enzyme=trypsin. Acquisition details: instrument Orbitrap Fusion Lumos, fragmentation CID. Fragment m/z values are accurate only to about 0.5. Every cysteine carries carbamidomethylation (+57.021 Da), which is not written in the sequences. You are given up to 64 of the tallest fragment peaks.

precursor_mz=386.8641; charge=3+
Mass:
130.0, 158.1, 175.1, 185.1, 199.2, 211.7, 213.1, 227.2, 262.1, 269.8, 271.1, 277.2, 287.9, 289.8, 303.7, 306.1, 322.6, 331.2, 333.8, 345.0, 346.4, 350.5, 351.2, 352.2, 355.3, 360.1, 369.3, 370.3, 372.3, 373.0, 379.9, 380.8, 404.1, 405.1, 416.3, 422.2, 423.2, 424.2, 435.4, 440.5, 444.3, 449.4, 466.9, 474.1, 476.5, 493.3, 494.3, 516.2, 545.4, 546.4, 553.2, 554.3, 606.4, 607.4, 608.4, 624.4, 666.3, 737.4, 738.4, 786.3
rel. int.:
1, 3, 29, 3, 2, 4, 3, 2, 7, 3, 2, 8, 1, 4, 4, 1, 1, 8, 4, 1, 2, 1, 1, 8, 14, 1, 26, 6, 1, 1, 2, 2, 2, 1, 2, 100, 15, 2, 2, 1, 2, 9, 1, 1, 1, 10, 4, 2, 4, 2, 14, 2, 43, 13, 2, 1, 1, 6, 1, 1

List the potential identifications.
#1 LHLELMCSR - 0.98

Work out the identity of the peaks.
y3 = 422.2; b5 = 606.4; y1 = 175.1; b6^2 = 369.3; y3 M+1 = 423.2; y4 = 553.2; b5 M+1 = 607.4; b4 = 493.3; b7^2 = 449.4; y4^2 = 277.2; y2 = 262.1; b6 = 737.4; b5^2 = 303.7; y3^2 = 211.7; y5^2 = 333.8; b4 M+1 = 494.3; y1-NH3 = 158.1; y4 M+1 = 554.3; b6 M+1 = 738.4

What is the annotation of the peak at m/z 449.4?
Peak at m/z 449.4, assigned b7^2: the first 7 residues (LHLELMC), charge 2+.

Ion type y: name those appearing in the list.
y1, y2, y3, y4 and y5.

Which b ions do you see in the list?
b4, b5, b6 and b7.